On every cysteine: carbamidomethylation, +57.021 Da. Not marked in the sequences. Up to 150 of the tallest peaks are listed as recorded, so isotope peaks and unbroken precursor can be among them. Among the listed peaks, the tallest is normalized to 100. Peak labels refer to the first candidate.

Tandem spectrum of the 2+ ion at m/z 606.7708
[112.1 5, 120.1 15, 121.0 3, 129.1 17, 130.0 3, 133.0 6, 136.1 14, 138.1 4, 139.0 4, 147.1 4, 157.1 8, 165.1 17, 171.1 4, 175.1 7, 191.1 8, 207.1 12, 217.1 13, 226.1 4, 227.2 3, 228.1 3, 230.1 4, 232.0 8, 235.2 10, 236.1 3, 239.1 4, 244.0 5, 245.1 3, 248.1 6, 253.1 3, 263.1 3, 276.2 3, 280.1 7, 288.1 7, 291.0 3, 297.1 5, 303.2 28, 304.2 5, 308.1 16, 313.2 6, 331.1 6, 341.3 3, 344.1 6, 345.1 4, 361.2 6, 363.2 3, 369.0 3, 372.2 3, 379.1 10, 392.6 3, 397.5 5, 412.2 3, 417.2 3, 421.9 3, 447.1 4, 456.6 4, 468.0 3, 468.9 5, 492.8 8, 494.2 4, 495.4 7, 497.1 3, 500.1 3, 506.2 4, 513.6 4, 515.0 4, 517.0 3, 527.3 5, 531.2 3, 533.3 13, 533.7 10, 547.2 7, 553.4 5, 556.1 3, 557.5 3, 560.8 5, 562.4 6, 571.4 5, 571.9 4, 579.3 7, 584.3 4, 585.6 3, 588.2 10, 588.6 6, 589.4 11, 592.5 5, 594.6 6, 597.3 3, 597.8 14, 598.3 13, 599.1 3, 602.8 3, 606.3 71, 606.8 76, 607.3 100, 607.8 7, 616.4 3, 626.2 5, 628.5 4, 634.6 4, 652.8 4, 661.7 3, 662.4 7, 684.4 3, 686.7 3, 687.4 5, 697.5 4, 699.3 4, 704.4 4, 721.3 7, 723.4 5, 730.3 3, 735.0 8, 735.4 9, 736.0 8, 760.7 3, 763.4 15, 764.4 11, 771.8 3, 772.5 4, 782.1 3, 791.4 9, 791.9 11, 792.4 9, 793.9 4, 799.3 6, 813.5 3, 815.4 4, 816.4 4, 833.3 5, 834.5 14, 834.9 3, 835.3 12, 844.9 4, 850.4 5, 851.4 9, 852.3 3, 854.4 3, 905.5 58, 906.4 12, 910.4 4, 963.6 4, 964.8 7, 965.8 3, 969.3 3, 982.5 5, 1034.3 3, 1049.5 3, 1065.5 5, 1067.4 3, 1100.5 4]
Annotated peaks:
y1+ +R	175.1
y2+ +K	303.2
y4+ +ED	547.2
y5+ +D	662.4
y6+ +T	763.4
y7+ +A	834.5
y8+ +A	905.5
y9+ +C	1065.5
b2+ +FC	308.1
b3+ +A	379.1
b8+	910.4
y1-H2O+	157.1
y7-H2O+	816.4
b3-H2O+	361.2
a2+	280.1
b5-H2O+ or y9++	533.3
precursor-H2O++	597.8
y8+ M+1	906.4
Best candidate: FCAATDEDKR (prob. 0.99)
Chemical formula: C49H77N15O19S
Error: +2.4 ppm
Bond coverage: 8 of 9
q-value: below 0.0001
Source protein: Periplasmic ligand-binding sensor protein (Nmar_0363, A9A475)
Position in protein: 165-174
Precursor neutral mass: 1211.527 Da
Order not fixed by the main ion series: E7-D8

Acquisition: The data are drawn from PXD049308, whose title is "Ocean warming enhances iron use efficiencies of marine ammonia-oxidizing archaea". Sample source (organism): Nitrosopumilus maritimus SCM1. Experimental condition: strain: SCM1; material: whole cells; medium: trace metal clean medium with 1 mM ammonia. Protease for the digest: trypsin. These spectra were measured on Orbitrap Fusion. The fragment scans are low resolution (about ±0.5 m/z).